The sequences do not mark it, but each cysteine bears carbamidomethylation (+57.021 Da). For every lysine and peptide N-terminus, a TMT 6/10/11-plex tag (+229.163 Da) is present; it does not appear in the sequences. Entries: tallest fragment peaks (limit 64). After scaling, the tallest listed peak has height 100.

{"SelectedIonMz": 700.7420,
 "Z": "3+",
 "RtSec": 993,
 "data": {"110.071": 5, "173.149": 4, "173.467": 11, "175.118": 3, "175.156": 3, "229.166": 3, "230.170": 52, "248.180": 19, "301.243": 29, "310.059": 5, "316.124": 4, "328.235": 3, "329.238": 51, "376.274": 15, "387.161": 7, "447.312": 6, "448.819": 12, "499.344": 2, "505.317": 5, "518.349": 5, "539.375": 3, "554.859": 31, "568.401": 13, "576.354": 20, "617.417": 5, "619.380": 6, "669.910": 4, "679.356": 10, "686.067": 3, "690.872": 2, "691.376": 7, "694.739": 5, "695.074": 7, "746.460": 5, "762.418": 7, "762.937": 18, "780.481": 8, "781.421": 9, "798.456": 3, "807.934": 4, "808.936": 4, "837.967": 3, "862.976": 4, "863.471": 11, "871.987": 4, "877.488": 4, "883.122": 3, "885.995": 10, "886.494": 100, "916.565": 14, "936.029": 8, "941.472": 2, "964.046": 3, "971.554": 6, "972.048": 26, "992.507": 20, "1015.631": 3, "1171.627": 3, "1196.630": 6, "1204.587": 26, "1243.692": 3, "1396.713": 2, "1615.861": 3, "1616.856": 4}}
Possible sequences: {"VPIKPDETADAEK": 0.99}
Modified residues: only the fixed ones
Elemental formula: C85[13C]12H161N18[15N]3O29
Theoretical neutral mass: 2099.2083 Da
Precursor error: -2.0 ppm
Cleavages seen: 11 of 12
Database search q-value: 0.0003
Order taken from the database: P5-D6
Peak annotations:
376.27: y1
505.32: y2
576.35: y3
691.38: y4
762.42: y5
863.47: y6
992.51: y7
1204.59: y9
781.42: y10^2+
837.97: y11^2+
886.49: y12^2+
329.24: b1
539.38: b3
448.82: b4^2+
554.86: b6^2+
619.38: b7^2+
669.91: b8^2+
762.94: b10^2+
798.46: b11^2+
862.98: b12^2+
877.49: y12-18^2+
301.24: a1
694.74: p-18^3+
568.40: int(PIK)
780.48: int(PIKPD)
230.17: intact tag
695.07: p-18^3+ M+1

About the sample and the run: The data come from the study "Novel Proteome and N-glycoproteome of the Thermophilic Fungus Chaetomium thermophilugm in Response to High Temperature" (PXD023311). The sample comes from Thermochaetoides thermophila. Cleaved with trypsin. Setup: Q Exactive Plus, HCD.